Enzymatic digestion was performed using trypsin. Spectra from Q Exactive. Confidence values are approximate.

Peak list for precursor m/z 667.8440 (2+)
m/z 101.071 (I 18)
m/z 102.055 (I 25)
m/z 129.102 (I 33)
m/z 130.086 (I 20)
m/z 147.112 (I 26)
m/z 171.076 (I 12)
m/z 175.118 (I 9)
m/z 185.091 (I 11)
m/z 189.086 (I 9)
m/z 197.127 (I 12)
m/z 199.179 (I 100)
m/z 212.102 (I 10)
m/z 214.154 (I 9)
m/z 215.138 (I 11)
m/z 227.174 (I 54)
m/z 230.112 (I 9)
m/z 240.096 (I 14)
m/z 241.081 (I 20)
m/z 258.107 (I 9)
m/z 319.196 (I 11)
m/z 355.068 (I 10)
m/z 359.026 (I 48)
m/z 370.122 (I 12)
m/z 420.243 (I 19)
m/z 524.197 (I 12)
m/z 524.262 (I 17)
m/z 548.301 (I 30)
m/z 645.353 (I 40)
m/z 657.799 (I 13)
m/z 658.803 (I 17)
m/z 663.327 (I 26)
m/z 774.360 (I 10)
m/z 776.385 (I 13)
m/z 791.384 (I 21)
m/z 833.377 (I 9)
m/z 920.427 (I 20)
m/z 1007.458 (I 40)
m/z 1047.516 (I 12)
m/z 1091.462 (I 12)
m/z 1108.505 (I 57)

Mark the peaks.
y1 +K (147.112) | y3 +TA (319.196) | y4 +T (420.243) | y6 +GA (548.301) | y7 +D (663.327) | y8 +Q (791.384) | y9 +E (920.427) | y10 +S (1007.458) | y11 +T (1108.505) | b2 +LL (227.174) | y1-H2O (129.102) | y1-NH3 (130.086) | y8-NH3 (774.360) | a2 (199.179) | int TS-H2O (171.076) | int TS (189.086) | int LT-H2O (197.127) | int GAT-H2O (212.102) | int LT (215.138) | int GAT (230.112) | int EQ-H2O (240.096) | int EQ (258.107) | Q immonium (101.071) | E immonium (102.055)

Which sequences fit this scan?
  LLTSEQDGATTAK (confident, 99%)